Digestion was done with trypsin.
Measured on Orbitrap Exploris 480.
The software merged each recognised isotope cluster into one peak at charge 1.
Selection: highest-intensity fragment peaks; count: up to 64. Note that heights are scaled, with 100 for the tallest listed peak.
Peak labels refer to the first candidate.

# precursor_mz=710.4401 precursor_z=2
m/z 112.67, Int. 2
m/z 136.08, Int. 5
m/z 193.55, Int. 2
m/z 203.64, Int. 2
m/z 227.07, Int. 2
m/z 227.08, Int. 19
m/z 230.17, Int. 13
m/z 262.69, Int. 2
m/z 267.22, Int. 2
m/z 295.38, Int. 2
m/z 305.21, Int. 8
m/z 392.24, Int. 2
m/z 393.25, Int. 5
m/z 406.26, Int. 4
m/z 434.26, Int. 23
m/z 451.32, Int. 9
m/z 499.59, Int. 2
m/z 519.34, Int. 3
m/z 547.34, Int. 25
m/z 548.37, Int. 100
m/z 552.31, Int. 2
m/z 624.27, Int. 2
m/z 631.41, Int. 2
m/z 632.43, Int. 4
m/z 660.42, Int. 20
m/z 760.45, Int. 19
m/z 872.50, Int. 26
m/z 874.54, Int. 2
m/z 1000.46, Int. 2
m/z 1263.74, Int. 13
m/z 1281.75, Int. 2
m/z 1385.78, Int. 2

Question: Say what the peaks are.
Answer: 451.32 = y1 +K[TMTpro] | 548.37 = y2 +P | 760.45 = y4 +PD | 434.26 = b1 +[TMTpro]-E | 547.34 = b2 +I | 660.42 = b3 +L | 872.50 = b5 +PD | 406.26 = a1 | 519.34 = a2 | 632.43 = a3 | 305.21 = intact tag

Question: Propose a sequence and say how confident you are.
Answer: [TMTpro]-EILPDPK[TMTpro]
How sure: 0.90

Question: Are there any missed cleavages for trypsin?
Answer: It has none.